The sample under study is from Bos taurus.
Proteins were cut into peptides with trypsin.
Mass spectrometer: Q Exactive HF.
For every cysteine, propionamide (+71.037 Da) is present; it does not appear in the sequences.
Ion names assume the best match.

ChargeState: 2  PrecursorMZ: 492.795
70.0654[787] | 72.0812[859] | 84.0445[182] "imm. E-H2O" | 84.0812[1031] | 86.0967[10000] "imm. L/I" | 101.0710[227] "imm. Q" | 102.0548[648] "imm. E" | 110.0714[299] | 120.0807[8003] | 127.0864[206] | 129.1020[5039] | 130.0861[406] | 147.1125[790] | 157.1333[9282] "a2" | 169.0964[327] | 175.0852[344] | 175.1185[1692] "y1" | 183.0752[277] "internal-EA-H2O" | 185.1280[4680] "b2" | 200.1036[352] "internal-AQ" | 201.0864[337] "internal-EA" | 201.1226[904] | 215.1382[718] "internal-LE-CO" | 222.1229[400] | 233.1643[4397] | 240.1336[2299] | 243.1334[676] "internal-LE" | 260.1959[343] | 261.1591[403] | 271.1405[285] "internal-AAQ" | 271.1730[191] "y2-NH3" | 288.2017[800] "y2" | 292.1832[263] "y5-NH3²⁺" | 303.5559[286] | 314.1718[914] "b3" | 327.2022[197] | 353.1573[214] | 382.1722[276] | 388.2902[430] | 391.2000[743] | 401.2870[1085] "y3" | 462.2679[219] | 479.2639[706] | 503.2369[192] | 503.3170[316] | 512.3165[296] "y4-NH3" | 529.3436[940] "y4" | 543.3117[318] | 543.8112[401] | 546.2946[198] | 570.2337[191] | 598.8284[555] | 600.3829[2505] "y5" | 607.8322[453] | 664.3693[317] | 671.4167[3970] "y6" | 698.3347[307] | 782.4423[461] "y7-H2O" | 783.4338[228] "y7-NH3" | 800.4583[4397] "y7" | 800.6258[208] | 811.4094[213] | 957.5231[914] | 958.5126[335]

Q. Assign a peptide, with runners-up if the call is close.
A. ALEAAQLIR (almost certain, 99%)